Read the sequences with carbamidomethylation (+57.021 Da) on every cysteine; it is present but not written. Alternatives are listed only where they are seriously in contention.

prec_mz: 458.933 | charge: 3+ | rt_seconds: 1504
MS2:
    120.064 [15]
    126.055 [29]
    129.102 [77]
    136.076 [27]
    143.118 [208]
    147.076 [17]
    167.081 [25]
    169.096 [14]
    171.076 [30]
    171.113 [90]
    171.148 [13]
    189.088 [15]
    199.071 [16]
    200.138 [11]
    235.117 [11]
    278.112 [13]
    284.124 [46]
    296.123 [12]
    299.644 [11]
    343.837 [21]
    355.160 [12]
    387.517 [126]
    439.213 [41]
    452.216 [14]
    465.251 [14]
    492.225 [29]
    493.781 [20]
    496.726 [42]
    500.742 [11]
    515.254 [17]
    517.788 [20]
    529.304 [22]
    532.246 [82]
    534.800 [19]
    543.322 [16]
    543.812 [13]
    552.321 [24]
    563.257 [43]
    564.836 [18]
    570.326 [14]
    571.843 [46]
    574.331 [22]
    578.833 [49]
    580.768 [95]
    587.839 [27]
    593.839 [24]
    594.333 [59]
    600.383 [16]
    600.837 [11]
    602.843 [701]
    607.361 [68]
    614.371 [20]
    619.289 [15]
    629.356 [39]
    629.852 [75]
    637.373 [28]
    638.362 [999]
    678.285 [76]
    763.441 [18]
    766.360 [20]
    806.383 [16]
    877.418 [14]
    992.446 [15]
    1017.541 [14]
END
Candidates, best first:
  VAGIDRYPRKVT (confidence 99%)
Modified residues: none
Formula: C61H103N19O17
Monoisotopic mass: 1373.7779 Da
Share of listed intensity explained: 63%
Backbone bonds with an ion: 8 of 11
Source protein: Large ribosomal subunit protein eL27 (RPL27, P61353)
Neutral mass: 1373.777 Da
Peptide ends: one end was not made by the enzyme
Marked peaks: 638.362 = y11^2+; 602.843 = y10^2+; 143.118 = a2; 171.113 = b2; 629.852 = y11-NH3^2+; 594.333 = b6-H2O; 578.833 = b10^2+; 629.356 = y11-H2O^2+; 136.076 = immonium Y; 593.839 = y10-H2O^2+; 574.331 = y9^2+; 517.788 = y8^2+; 763.441 = y6; 600.383 = y5; 120.064 = y1; 1017.541 = y8-NH3; 200.138 = a3

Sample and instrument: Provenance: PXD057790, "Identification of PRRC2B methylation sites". Source species: Homo sapiens. Sample details: strain: HEK 293T; extract: chymotrypsin digest. Protease for the digest: chymotrypsin. How were the spectra acquired? On Q Exactive, using HCD.